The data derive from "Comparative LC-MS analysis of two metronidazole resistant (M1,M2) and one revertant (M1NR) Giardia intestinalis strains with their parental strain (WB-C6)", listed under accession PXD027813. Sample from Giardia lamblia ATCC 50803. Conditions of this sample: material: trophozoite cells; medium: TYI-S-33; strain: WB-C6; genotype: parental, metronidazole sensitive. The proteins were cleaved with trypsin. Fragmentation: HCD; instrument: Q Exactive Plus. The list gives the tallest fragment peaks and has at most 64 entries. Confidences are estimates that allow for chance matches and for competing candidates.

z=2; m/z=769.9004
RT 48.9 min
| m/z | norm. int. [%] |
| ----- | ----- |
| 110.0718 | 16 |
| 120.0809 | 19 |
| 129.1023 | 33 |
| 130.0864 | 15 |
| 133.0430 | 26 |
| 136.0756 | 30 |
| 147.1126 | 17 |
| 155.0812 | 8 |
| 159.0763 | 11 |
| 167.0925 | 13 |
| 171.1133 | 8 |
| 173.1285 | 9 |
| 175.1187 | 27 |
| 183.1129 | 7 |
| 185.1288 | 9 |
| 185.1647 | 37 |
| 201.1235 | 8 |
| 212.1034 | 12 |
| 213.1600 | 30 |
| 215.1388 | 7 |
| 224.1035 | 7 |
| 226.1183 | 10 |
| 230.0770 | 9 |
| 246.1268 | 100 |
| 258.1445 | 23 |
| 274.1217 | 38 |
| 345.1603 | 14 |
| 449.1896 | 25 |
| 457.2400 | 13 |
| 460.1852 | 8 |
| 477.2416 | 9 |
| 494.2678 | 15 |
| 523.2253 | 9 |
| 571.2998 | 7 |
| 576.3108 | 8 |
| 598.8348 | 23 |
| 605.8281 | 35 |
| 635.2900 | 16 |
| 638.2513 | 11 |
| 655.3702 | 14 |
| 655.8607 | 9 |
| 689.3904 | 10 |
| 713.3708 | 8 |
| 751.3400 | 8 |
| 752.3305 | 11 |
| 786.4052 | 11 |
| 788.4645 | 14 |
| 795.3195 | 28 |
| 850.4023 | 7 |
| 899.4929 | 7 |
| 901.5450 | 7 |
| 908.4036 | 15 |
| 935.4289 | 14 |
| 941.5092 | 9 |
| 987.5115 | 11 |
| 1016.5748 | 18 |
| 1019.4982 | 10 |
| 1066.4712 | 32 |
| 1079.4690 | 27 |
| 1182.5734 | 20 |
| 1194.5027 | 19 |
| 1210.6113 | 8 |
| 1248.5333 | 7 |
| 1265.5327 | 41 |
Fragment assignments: 175.1187 [y1 +R], 477.2416 [y5], 576.3108 [y6 +V], 689.3904 [y7 +L], 788.4645 [y8 +V], 901.5450 [y9 +I], 1016.5748 [y10 +D], 605.8281 [y11^2 +H[Carbamidomethyl]], 655.3702 [y12^2 +V], 230.0770 [b2 +ND], 523.2253 [b4 +VH[Carbamidomethyl]], 638.2513 [b5 +D], 751.3400 [b6 +I], 850.4023 [b7 +V], 110.0718 [immonium H]
Best match: NDVH[Carbamidomethyl]DIVLVGGSTR
P(correct): 90%
Modifications: carbamidomethylation on H4
Calculated monoisotopic mass: 1537.7849 Da
Error: +0.9 ppm
Bonds covered: 9 of 13
Protein: Cytosolic heat shock protein 70 (GL50803_0088765, A8BCR6)
Location: 333-346
Measured neutral mass: 1537.786 Da
Order not fixed by the main ion series: N1-D2, G10-T13